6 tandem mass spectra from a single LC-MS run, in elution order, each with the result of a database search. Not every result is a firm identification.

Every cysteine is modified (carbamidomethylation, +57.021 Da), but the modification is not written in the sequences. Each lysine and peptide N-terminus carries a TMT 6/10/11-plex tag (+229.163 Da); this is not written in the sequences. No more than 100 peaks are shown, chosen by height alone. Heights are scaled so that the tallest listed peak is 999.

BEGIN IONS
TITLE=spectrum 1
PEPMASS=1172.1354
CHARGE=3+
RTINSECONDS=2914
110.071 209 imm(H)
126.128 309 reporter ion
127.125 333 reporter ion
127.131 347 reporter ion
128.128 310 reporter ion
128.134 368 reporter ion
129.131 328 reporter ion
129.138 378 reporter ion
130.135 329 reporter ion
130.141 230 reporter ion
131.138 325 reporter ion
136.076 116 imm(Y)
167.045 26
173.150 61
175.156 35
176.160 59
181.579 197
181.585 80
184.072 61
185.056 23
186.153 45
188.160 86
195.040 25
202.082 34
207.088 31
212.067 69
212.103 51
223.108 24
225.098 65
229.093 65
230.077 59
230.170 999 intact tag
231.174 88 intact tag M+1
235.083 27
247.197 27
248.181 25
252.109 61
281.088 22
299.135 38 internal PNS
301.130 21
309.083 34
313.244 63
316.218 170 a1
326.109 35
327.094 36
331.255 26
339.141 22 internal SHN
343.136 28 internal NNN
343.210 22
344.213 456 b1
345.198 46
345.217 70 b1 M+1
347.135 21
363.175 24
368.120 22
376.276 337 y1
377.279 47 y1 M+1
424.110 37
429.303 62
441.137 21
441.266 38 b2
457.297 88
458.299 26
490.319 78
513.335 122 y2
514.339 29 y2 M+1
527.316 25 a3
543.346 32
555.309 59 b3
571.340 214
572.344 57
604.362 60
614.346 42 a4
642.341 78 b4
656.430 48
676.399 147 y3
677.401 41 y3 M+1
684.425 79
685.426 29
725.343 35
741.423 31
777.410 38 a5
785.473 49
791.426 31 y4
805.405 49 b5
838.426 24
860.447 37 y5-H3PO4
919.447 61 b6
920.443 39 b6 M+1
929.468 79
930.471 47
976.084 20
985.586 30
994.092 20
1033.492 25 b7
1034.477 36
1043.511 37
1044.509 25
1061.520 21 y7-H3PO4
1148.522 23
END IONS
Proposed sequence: NPNSYNNNNNM[+15.9949]NSYY[+79.9663]SHNSS[+79.9663]DYHK as its M+2 isotope - 15%; NPNSYNNNNNM[+15.9949]NSYYS[+79.9663]HNSS[+79.9663]DYHK as its M+2 isotope - 15%; NPNSYNNNNNM[+15.9949]NSY[+79.9663]YSHNSS[+79.9663]DYHK as its M+2 isotope - 15%; NPNSYNNNNNM[+15.9949]NS[+79.9663]YYSHNSS[+79.9663]DYHK as its M+2 isotope - 10%; other - 45%
Neutral mass: 3513.384 Da (M+2 peak)

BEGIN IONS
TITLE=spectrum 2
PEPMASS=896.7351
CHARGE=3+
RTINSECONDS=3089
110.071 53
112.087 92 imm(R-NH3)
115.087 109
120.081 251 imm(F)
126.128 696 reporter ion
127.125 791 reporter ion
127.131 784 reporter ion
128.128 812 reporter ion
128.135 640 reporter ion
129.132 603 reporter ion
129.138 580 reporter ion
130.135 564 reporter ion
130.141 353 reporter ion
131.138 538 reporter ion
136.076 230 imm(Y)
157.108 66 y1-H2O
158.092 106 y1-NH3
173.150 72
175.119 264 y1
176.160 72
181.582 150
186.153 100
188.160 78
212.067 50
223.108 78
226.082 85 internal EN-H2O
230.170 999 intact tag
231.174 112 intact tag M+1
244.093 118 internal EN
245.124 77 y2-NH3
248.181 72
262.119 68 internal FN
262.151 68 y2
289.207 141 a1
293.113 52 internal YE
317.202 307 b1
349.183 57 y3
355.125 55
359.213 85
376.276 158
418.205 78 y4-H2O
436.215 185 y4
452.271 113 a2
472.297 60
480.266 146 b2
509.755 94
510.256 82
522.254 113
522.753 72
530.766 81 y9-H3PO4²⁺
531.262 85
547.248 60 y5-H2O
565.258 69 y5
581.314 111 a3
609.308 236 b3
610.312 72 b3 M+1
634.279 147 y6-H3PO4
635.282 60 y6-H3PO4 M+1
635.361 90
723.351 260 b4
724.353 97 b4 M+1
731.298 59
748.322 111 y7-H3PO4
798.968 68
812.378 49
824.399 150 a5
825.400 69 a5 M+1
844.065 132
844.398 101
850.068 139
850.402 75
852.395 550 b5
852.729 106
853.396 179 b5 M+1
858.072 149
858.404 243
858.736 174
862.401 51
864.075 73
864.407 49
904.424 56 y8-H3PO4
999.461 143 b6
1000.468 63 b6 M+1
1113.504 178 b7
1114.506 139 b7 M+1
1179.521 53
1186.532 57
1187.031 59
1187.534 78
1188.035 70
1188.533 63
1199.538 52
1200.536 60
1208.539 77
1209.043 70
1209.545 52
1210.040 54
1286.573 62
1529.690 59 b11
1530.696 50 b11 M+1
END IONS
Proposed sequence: SYENEFNLSTDRRNS[+79.9663]ESSSR as its M+1 isotope - 95%
Intensity explained: 76%
Cleavages seen: 13 of 19
Taxon: Plasmodium falciparum
Neutral mass: 2687.183 Da (M+1 peak)

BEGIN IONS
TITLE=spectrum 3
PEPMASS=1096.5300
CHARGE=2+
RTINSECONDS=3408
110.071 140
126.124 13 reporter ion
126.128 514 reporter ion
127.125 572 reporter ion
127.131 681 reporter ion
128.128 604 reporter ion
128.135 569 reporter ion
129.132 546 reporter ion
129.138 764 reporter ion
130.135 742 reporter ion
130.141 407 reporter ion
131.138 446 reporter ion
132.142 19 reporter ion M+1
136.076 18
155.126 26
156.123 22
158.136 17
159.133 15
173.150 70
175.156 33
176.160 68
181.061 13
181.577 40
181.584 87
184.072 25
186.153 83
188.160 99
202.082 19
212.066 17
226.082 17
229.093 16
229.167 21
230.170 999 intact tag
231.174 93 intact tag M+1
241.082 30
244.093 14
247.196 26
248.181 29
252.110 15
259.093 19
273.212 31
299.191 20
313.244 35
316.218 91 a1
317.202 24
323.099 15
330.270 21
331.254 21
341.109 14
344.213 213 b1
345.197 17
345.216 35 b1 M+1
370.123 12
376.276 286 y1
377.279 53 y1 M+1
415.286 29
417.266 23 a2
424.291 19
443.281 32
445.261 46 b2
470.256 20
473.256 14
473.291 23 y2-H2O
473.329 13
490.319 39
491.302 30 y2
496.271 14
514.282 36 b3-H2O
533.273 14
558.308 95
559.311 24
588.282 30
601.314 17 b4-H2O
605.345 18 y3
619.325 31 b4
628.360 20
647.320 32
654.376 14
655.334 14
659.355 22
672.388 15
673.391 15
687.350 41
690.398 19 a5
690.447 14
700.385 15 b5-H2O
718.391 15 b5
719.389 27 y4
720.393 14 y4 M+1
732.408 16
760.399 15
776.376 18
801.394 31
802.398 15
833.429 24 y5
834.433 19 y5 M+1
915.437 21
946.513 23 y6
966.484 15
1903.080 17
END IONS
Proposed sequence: NTSSVM[+15.9949]S[+79.9663]NVINNNDK as its M+1 isotope - 98%
Intensity explained: 81%
Cleavages seen: 10 of 14
Taxon: Plasmodium falciparum
Neutral mass: 2191.045 Da (M+1 peak)

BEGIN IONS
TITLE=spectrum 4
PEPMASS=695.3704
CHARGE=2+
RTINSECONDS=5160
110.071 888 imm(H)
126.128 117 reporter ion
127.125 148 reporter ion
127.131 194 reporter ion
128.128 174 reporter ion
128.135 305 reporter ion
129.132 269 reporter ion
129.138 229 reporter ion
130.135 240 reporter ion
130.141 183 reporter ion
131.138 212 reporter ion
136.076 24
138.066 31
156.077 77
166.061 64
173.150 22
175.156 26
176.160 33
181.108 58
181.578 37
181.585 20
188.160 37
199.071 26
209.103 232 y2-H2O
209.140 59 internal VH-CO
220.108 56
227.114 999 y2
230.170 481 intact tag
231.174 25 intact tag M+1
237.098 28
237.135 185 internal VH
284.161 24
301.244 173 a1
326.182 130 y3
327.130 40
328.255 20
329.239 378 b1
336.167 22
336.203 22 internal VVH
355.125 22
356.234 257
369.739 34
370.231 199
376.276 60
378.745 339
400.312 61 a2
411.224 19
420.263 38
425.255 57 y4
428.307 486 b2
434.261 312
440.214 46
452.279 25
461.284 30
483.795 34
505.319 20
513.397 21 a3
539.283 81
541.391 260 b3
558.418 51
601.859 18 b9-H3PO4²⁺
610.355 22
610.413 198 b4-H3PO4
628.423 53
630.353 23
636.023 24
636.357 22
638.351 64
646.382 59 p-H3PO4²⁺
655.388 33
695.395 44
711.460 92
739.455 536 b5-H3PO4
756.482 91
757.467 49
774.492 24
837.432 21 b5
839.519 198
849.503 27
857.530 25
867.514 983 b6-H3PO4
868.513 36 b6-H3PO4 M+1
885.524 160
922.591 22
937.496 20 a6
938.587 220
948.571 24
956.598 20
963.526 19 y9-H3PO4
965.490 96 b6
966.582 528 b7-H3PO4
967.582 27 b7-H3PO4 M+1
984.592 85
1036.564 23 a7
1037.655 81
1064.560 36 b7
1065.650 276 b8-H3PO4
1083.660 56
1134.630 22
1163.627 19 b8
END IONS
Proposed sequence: VVLS[+79.9663]EQVVHA - 99%
Intensity explained: 72%
Cleavages seen: 7 of 9
Taxon: Plasmodium falciparum
Neutral mass: 1388.726 Da

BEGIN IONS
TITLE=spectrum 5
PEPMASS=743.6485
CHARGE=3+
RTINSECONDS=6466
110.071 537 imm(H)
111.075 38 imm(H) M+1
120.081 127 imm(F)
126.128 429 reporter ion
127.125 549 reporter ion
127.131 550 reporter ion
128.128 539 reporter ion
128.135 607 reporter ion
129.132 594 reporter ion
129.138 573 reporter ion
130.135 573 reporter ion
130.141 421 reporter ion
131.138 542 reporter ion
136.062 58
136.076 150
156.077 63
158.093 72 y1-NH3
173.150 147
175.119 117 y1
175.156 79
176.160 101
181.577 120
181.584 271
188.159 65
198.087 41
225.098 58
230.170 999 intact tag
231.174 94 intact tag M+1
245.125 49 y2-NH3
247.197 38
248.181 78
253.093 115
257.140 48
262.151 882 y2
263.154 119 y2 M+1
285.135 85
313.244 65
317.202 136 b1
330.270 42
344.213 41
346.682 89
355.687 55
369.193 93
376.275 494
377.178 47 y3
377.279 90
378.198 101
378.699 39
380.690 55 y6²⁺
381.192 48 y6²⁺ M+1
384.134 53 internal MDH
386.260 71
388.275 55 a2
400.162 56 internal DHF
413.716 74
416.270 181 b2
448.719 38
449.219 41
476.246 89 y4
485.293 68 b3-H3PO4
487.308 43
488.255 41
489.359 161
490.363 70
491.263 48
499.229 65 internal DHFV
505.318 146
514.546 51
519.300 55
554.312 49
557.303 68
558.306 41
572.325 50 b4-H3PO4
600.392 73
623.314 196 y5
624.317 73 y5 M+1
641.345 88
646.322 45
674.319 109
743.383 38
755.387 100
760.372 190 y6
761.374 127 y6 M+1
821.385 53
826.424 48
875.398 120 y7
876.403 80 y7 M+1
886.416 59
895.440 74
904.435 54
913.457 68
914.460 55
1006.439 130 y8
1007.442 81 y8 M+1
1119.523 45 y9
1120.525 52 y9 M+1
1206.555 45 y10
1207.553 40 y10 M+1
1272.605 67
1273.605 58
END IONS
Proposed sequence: SVS[+79.9663]SS[+79.9663]NASLMDHFVDSR as its M+1 isotope - 35%; SVSS[+79.9663]S[+79.9663]NASLMDHFVDSR as its M+1 isotope - 20%; SVS[+79.9663]SSNAS[+79.9663]LMDHFVDSR as its M+1 isotope - 20%; SVSS[+79.9663]SNAS[+79.9663]LMDHFVDSR as its M+1 isotope - 10%
Taxon: Plasmodium falciparum
Neutral mass: 2227.924 Da (M+1 peak)

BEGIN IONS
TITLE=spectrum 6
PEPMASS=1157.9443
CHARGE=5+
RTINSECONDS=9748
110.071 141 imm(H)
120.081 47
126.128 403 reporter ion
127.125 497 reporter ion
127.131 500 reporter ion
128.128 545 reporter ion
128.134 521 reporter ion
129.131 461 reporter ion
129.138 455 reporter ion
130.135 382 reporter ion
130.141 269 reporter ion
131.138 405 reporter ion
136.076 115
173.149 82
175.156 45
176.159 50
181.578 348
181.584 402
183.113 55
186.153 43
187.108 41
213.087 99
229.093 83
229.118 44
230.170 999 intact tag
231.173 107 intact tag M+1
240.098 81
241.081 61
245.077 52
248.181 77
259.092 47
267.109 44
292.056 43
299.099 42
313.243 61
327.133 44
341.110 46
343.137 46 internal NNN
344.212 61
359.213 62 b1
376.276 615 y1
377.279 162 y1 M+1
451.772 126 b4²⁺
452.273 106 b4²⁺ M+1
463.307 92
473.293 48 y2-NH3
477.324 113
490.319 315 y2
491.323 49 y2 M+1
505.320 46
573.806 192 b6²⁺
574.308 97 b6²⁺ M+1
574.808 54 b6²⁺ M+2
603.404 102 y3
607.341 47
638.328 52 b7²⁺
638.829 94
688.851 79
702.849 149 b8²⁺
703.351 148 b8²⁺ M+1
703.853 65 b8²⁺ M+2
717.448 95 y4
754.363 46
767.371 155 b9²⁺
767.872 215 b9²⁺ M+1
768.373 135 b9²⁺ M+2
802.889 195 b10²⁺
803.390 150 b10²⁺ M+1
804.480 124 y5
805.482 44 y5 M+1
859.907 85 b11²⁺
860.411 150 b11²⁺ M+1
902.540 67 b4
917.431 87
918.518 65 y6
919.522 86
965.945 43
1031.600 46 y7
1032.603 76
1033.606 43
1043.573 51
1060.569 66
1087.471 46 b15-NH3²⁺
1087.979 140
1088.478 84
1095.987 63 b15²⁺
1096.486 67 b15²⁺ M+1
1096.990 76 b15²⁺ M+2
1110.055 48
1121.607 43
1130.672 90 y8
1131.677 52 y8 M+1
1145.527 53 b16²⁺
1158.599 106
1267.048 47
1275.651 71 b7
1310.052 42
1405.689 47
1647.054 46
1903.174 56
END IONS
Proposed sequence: EKADEDEEEANNNEDVEEQQT[+79.9663]DVGEEHIEGHLNNNIVLNSNINK - 90%
Intensity explained: 73%
Cleavages seen: 18 of 43
Neutral mass: 5784.685 Da

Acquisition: This sample is of Plasmodium falciparum 3D7 origin. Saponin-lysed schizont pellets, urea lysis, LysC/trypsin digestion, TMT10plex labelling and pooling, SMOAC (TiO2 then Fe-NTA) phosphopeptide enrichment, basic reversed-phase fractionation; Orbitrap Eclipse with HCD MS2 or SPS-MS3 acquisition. Sample conditions: strain: 3D7 DiCre PP7-HA:loxP; material: schizonts (saponin-lysed parasite pellet); medium: RPMI 1640 with Albumax II in human erythrocytes; extract: SMOAC phosphopeptide enrichment, basic reversed-phase fractionation; tmt channels: vehicle (DMSO) vs rapamycin-induced PP7 disruption, 5 each; fraction: fraction 4. The proteins were cleaved with trypsin. The measurements used Orbitrap Eclipse as the mass spectrometer and HCD for fragmentation.